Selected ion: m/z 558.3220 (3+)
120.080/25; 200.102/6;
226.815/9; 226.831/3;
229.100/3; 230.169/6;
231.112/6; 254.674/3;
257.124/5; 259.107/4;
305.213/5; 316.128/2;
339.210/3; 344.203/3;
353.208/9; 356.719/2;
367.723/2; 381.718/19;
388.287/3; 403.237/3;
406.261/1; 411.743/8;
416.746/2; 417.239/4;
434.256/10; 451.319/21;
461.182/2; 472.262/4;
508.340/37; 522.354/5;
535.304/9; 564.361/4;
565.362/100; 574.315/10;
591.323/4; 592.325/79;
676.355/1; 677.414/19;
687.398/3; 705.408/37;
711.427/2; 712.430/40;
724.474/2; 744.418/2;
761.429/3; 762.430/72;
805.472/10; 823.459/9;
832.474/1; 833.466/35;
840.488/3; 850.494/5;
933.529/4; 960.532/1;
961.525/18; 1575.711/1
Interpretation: [TMTpro]-ETGIGAQFGGK[TMTpro] - near certain, 99%
Modifications: a TMTpro tag on the N-terminus and a TMTpro tag on K11
Chemical formula: C62[13C]14H123N15[15N]4O22
Monoisotopic mass: 1671.9441 Da
Backbone bonds with an ion: 10 of 10
Organism: Bdellovibrio bacteriovorus
Measured neutral mass: 1671.944 Da
Ions assigned: {"immonium F": 120.080, "AQ internal": 200.102, "y2++": 254.674, "GAQ internal": 257.124, "cleaved tag": 305.213, "y4++": 356.719, "a1": 406.261, "b1": 434.256, "y1": 451.319, "y2": 508.340, "b2": 535.304, "y3": 565.362, "b3-H2O": 574.315, "b3": 592.325, "a4": 677.414, "b4-H2O": 687.398, "b4": 705.408, "y4": 712.430, "b5-H2O": 744.418, "b5": 762.430, "a6": 805.472, "y5-NH3": 823.459, "b6": 833.466, "y5": 840.488, "a7": 933.529, "b7": 961.525}

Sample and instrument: The sample was sourced from Bdellovibrio bacteriovorus HD100. Conditions of this sample: strain: HD100 and K-12 MG1655; material: cell pellet; genotype: wild type; medium: Ca/HEPES buffer. Protease: trypsin. These spectra were measured on Orbitrap Fusion Lumos.